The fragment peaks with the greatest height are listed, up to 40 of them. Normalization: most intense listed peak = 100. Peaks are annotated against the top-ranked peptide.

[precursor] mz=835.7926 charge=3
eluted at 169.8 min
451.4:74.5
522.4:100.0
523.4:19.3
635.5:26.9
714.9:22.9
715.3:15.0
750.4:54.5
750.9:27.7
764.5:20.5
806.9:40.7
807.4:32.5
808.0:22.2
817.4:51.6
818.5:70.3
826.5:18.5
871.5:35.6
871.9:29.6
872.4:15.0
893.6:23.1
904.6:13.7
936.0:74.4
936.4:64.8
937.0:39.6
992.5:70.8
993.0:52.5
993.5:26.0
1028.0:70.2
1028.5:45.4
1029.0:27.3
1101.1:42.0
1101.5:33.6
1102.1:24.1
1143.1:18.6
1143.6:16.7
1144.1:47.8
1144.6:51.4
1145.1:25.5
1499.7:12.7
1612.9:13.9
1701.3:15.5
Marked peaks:
  451.4 y1
  522.4 y2
  635.5 y3
  764.5 y4
  893.6 y5
  714.9 b9 2+
  1499.7 b10
  750.4 b10 2+
  1612.9 b11
  806.9 b11 2+
  871.5 b12 2+
  936.0 b13 2+
  992.5 b14 2+
  1028.0 b15 2+
  1143.6 a7
  523.4 y2 13C
Likeliest peptide: (+304.21)-TITFEQFQEALEELAK(+304.21), 90%
Molecular formula: C100[13C]14H181N25[15N]2O35
Mass error: -2.6 ppm
Cleavages seen: 7 of 15
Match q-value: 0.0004
Source protein: Tubulin polymerization-promoting protein (TPPP, O94811)
Protein positions: 110-125
Organism: Homo sapiens

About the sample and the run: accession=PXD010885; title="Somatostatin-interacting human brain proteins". The sample was sourced from Homo sapiens. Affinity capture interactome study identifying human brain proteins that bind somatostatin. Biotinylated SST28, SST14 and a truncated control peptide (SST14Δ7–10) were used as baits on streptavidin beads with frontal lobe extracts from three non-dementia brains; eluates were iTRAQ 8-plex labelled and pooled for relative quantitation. Enzymatic digestion was performed using trypsin. The mass spectrometer used was Orbitrap Fusion ETD, with CID as the fragmentation method. MS2 resolution: low (0.5 m/z tolerance).